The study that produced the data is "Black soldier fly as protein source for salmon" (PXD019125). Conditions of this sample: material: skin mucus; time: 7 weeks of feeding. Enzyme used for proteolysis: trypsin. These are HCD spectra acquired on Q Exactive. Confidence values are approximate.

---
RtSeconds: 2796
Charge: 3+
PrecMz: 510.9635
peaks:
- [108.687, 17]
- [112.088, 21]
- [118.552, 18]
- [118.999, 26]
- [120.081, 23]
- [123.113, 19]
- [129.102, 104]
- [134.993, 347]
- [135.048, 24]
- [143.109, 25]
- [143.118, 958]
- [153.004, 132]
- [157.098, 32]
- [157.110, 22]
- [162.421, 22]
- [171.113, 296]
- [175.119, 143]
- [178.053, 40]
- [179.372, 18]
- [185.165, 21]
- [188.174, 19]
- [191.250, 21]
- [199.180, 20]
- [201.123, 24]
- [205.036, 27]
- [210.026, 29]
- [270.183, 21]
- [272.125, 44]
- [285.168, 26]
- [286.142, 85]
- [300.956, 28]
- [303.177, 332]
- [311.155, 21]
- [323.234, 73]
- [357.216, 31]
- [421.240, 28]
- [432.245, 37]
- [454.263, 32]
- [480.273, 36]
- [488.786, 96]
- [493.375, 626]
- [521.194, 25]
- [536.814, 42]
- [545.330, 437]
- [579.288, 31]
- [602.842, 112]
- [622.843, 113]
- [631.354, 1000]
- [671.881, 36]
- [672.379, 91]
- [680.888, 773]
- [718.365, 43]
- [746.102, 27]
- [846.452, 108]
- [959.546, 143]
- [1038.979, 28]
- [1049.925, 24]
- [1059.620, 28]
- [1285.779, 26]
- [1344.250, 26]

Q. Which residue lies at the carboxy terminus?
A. Arginine, i.e. R.

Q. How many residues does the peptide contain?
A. Its length is 13 residues.

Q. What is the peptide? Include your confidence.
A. GLVGDIIKRFEQR (99%)

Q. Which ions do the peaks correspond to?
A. 175.119 is y1; 303.177 is y2; 579.288 is y4; 432.245 is y6^2; 488.786 is y7^2; 545.330 is y8^2; 602.842 is y9^2; 631.354 is y10^2; 421.240 is y10^3; 680.888 is y11^2; 454.263 is y11^3; 171.113 is b2; 270.183 is b3; 157.110 is y1-H2O; 285.168 is y2-H2O; 718.365 is y5-NH3; 846.452 is y6-NH3; 959.546 is y7-NH3; 480.273 is y7-NH3^2; 536.814 is y8-NH3^2; 622.843 is y10-NH3^2; 671.881 is y11-H2O^2; 672.379 is y11-NH3^2; 143.118 is a2; 129.102 is int VG-CO; 157.098 is int VG; 272.125 is int VGD; 112.088 is immonium R-NH3; 120.081 is immonium F